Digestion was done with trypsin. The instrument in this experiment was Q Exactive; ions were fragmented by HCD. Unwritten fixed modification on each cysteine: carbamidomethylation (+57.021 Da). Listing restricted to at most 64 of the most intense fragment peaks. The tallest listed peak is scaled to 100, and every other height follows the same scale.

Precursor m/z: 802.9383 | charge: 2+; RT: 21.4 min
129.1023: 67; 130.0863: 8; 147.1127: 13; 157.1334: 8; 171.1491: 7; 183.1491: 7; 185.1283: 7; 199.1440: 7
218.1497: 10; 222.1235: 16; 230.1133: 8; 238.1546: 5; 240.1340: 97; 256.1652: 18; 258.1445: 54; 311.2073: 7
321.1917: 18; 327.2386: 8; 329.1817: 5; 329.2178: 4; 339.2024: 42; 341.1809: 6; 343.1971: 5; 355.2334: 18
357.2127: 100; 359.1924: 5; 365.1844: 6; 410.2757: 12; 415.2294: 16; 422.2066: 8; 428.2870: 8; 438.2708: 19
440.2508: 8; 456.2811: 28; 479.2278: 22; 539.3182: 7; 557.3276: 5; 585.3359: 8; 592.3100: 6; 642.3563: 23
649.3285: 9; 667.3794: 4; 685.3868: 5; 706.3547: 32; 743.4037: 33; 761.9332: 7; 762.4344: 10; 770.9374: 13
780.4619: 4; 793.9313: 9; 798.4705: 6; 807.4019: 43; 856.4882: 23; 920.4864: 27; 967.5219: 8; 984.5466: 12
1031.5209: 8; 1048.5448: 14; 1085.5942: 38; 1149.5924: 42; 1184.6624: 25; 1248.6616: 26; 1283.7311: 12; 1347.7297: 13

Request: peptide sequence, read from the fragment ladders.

In neutral form, the 2+ precursor at m/z 802.9383 has a mass of 1603.862 Da.

y-ion series, C-terminus onward, starting at 19.018 (water plus a proton):
y1 147.1127: +128.0949 = K
y2 218.1497: +71.0370 = A
y3 365.1844: +147.0347 = M(+15.99)
y4 422.2066: +57.0222 = G
y5 479.2278: +57.0212 = G
y6 592.3100: +113.0822 = L/I
y7 649.3285: +57.0185 = G
y8 706.3547: +57.0262 = G
y9 807.4019: +101.0472 = T
y10 920.4864: +113.0845 = L/I
y11 1048.5448: +128.0584 = Q
y12 1149.5924: +101.0476 = T
y13 1248.6616: +99.0692 = V
y14 1347.7297: +99.0681 = V
Final y -> MH+: 257.14 = a gap that may be E + K, or R + T (this step gives no order)

b ladder from the N-terminus, baseline proton = 1.007:
b2 258.1445: +257.1372 = a gap that may be E + K, or R + T (this step gives no order)
b3 357.2127: +99.0682 = V
b4 456.2811: +99.0684 = V
b5 557.3276: +101.0465 = T
b6 685.3868: +128.0592 = Q
b7 798.4705: +113.0837 = L/I

These steps get as far as (257.1372 Da)VVTQLTGGLGGM(+15.99)AK, leaving the gaps open. I and L are not distinguished.

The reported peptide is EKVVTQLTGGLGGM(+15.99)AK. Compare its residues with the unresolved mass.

- EK: calculated 257.138, observed 257.1372
Total: 1603.860 Da calculated, 1603.862 Da from the precursor.

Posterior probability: 99%
Peak assignments: y1 147.11; y2 218.15; y3 365.18; y4 422.21; y5 479.23; y6 592.31; y7 649.33; y8 706.35; y9 807.40; y10 920.49; y11 1048.54; y12 1149.59; y13 1248.66; y14 1347.73; b2 258.14; b3 357.21; b4 456.28; b5 557.33; b6 685.39; b7 798.47; y1-18 129.10; y1-17 130.09; y5-64 415.23; y7-64 585.34; y8-64 642.36; y9-64 743.40; y10-64 856.49; y11-64 984.55; y11-17 1031.52; y12-64 1085.59; y13-64 1184.66; y14-64 1283.73; b2-18 240.13; b3-18 339.20; b4-18 438.27; b5-18 539.32; b6-18 667.38; b7-18 780.46; a3 329.22; a4 428.29; precursor-64^2 770.94; precursor-18^2 793.93; VV-28 internal 171.15; VV internal 199.14; TQ internal 230.11; KVV internal 327.24; VTQ internal 329.18; TQL internal 343.20